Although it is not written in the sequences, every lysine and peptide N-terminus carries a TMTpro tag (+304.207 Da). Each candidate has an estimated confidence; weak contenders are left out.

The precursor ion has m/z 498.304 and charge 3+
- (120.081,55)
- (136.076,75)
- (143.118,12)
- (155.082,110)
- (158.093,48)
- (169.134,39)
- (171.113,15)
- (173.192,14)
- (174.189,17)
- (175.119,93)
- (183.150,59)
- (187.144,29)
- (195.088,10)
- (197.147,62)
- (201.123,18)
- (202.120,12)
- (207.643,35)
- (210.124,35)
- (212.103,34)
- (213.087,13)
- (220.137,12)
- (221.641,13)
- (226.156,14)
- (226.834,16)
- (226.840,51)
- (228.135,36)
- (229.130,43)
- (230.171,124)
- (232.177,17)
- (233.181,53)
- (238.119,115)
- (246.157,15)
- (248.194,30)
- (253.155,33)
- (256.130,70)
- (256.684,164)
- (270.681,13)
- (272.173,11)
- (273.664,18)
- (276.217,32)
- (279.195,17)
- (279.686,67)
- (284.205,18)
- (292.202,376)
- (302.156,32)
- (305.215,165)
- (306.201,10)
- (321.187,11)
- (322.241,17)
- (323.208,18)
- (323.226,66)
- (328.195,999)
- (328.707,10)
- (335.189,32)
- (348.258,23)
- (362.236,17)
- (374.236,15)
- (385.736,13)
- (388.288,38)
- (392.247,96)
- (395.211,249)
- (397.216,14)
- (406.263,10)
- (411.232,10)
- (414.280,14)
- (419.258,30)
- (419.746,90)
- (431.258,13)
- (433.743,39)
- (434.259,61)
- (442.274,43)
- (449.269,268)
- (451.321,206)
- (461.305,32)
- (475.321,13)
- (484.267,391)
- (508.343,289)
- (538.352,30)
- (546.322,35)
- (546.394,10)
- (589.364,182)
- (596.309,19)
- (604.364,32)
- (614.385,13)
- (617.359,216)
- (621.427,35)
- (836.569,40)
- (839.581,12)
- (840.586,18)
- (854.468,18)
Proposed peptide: SGPAPGTLGK
Confidence: 99%
Other contenders: -
Formula: C54[13C]14H115N13[15N]4O19 | Calculated mass: 1491.8906 Da | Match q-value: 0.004 | Precursor neutral mass: 1491.890 Da
Marked peaks:
| m/z | ion |
|---|---|
| 305.215 | cleaved tag |
| 392.247 | b1 |
| 431.258 | b2-H2O |
| 449.269 | b2 |
| 451.321 | y1 |
| 508.343 | y2 |
| 546.322 | b3 |
| 589.364 | a4 |
| 617.359 | b4 |
| 621.427 | y3 |
| 854.468 | b7-H2O |

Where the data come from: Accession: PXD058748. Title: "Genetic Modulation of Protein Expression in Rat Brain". The origin of the sample is Rattus norvegicus. The sample: material: whole brain. The protease used was trypsin. Recorded with HCD fragmentation (instrument: Orbitrap Fusion).